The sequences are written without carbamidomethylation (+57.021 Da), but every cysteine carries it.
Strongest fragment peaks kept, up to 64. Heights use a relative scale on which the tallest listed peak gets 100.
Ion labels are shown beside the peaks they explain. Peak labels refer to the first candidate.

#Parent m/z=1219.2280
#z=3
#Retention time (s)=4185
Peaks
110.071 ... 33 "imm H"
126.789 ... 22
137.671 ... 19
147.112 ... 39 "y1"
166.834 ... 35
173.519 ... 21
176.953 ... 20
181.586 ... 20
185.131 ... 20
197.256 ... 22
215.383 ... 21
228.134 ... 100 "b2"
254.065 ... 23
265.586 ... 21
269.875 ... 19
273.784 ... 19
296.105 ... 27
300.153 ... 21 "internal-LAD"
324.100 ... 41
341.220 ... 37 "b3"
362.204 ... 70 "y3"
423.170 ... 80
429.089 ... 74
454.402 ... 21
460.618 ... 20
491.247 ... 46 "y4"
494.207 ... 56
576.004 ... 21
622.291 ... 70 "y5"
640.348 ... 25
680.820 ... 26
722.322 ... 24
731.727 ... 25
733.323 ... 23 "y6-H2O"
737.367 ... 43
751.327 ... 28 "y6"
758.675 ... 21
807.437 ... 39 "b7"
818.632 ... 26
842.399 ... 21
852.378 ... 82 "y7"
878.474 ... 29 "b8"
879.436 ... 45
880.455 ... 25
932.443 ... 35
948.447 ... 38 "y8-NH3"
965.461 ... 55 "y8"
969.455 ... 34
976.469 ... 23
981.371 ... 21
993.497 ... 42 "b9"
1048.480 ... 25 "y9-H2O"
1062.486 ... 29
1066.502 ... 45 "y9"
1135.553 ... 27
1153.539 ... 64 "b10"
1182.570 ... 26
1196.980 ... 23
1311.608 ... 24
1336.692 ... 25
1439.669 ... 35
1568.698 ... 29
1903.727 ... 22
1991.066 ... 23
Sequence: (carb)-ALLTDHLADCSHPQELQELCQSTLTEMESQK [good, 90%]
Mods: carbamylation on the N-terminus | Calculated monoisotopic mass: 3654.6600 Da | Bonds covered: 14 of 30

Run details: The sample under study is from Homo sapiens. MS2 fragmentation method: HCD.